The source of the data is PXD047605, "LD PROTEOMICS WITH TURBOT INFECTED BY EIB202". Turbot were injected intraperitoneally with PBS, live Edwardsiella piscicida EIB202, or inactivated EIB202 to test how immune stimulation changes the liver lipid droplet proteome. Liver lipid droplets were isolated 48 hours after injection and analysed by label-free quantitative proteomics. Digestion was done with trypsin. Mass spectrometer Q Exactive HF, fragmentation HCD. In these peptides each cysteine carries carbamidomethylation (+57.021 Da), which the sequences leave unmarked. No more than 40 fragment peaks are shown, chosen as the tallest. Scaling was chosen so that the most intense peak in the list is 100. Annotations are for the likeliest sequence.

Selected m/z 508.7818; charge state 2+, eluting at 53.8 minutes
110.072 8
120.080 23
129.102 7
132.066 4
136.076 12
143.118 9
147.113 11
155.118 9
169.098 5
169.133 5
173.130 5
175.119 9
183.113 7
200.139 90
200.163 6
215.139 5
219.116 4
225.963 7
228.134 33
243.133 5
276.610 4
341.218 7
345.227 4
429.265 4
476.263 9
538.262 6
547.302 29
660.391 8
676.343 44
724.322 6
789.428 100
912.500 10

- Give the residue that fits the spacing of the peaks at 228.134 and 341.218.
  Measured gap 113.084 versus residue mass 113.084: a match to leucine or isoleucine (L/I).

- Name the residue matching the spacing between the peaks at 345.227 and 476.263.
  The residue mass of methionine (M) is 131.040, which matches the gap of 131.036.

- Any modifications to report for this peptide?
  Nope.

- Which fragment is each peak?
  175.119 (y1); 345.227 (y3); 476.263 (y4); 547.302 (y5); 676.343 (y6); 789.428 (y7); 228.134 (b2); 341.218 (b3); 200.139 (a2); 215.139 (internal LE-CO); 243.133 (internal LE)

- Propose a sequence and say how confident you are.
  - NILEAMIGR (very high)